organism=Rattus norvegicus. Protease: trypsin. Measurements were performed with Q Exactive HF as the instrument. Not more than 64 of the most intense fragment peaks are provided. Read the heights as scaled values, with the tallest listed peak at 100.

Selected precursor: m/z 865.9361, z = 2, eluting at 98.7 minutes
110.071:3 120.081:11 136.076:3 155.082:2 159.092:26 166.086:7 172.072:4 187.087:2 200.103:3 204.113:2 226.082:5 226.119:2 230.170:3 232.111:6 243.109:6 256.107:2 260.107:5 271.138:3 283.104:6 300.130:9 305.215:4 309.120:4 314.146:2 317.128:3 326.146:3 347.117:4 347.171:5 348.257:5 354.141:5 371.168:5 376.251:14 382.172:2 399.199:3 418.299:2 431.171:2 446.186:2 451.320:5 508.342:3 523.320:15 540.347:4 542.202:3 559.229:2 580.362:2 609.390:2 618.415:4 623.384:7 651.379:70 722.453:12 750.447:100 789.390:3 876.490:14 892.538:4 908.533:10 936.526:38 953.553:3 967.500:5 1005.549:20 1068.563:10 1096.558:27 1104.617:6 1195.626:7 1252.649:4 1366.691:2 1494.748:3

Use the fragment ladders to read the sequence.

The 2+ precursor ion, m/z 865.9361, has neutral mass 1729.858 Da.

Start at 1.007 (a proton) and follow the b series from the N-terminus:
b1 376.251: +375.244 = A with the terminal +304.21
b2 523.320: +147.069 = F
b3 651.379: +128.059 = Q
b4 750.447: +99.068 = V
b5 936.526: +186.079 = W
b6 1096.558: +160.032 = C(+57.02)
b7 1195.626: +99.068 = V
b8 1252.649: +57.023 = G
b9 1366.691: +114.042 = N
b10 1494.748: +128.057 = Q
MH+ - H2O - last b ion: 218.11 = possibly A + F

Combined: (tmtpro)-AFQVWC(cam)VGNQ(218.11 Da). These steps give only the mass of each gap.

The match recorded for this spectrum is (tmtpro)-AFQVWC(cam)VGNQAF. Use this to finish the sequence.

Gap 218.11 -> AF (218.106)
Peptide mass: 1729.857 Da (calculated).

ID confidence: 0.99
Labelled peaks: 120.081 imm F, 159.092 imm W, 166.086 y1, 172.072 GN internal, 200.103 QA internal, 232.111 C(cam)V-CO internal, 243.109 NQ internal, 260.107 C(cam)V internal, 271.138 VGN internal, 300.130 GNQ internal, 305.215 whole tag, 314.146 NQA internal, 317.128 C(cam)VG internal, 347.117 WC(cam) internal, 347.171 y3-H2O, 348.257 a1, 371.168 GNQA internal, 376.251 b1, 399.199 VGNQ internal, 431.171 C(cam)VGN internal, 446.186 VWC(cam) internal, 523.320 b2, 623.384 a3, 651.379 b3, 722.453 a4, 750.447 b4, 908.533 a5, 936.526 b5, 1068.563 a6, 1096.558 b6, 1195.626 b7, 1252.649 b8, 1366.691 b9, 1494.748 b10